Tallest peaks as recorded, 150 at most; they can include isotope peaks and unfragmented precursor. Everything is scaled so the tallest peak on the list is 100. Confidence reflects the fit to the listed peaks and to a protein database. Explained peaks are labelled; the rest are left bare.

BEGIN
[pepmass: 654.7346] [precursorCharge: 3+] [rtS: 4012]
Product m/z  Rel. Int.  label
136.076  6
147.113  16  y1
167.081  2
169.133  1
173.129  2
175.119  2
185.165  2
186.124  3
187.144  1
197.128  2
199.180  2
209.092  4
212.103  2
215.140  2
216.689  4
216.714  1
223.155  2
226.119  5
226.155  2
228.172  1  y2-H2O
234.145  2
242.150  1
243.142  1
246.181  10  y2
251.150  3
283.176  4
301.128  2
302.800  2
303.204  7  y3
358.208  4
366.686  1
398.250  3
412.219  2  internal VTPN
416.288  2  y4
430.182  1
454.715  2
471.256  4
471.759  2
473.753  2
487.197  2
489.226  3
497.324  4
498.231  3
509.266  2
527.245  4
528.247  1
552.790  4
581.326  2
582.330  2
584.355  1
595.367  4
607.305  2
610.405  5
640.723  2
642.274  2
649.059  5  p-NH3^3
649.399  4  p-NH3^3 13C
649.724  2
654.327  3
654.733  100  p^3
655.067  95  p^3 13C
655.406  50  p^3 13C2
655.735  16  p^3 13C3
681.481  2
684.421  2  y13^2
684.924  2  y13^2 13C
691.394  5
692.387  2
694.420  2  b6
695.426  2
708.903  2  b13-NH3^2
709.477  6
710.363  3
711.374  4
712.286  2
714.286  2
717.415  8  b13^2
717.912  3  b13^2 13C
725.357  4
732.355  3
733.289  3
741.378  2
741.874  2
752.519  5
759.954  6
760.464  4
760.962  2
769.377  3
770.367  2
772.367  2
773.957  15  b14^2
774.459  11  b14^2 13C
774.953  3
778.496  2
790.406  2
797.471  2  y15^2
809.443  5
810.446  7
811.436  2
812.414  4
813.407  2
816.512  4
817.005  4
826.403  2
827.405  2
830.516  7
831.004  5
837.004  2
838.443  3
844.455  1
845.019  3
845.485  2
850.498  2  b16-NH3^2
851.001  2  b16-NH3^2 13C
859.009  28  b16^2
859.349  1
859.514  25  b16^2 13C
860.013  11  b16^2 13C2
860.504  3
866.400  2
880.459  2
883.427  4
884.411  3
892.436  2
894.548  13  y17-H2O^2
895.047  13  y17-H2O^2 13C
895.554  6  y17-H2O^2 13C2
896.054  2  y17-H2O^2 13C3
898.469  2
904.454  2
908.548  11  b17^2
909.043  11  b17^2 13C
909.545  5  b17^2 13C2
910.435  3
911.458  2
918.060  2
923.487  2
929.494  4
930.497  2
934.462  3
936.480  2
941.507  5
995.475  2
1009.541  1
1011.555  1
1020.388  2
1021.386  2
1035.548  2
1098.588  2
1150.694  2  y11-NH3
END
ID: RVLPEVTPNRLASIIGVK - very likely
Formula: C88H156N26O24; Intensity explained: 61%; Backbone bonds with an ion: 8 of 17; Precursor neutral mass: 1961.182 Da

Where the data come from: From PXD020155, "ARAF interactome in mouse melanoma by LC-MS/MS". The origin of the sample is Mus musculus. Experimental condition: strain: NRAS-mutated mouse melanoma cells; material: cultured melanoma cells; medium: HAM F-12 with 10% fetal bovine serum; extract: anti-ARAF immunoprecipitation, on-bead tryptic digest. Digestion: trypsin. The instrument was Q Exactive HF-X, and the fragmentation method was HCD.